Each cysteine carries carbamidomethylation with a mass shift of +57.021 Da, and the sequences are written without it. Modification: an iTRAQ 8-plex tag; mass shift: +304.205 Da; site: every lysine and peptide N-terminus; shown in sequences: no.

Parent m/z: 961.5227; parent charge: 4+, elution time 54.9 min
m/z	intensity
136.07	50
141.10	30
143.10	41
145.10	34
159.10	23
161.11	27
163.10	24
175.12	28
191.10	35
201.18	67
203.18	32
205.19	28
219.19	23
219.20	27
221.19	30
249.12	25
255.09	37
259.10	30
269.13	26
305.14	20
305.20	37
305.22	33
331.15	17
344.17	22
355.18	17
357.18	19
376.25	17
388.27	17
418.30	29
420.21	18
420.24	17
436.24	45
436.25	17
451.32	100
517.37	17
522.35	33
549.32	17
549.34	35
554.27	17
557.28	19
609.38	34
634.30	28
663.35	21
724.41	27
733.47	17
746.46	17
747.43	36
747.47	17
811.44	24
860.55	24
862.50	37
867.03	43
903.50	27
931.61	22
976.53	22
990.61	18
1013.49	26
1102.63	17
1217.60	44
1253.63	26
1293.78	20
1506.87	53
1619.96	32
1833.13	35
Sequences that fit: {"MILAEKPDLIVFTGDNIFGFDSSDSAK": 0.99}
Elemental formula: C153[13C]21H276N39[15N]3O52S
Calculated monoisotopic mass: 3842.0580 Da
Intensity explained: 28%
Cleavages seen: 14 of 26
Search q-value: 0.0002
Marked peaks: b1 (436.25) | y1 (451.32) | y2 (522.35) | b2 (549.34) | y3 (609.38) | y4 (724.41) | b4 (733.47) | y5 (811.44) | b5 (862.50) | b10^2 (867.03) | y7 (1013.49) | y9 (1217.60) | b8 (1506.87) | b9 (1619.96)

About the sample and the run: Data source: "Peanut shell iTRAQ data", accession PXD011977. Origin (species): Arachis hypogaea. The sample: run type: fraction series; material: shell; extract: high-pH reversed-phase peptide fraction; itraq channels: mixed treatment conditions. Proteolysis: trypsin. The experiment used TripleTOF 5600 as its mass spectrometer.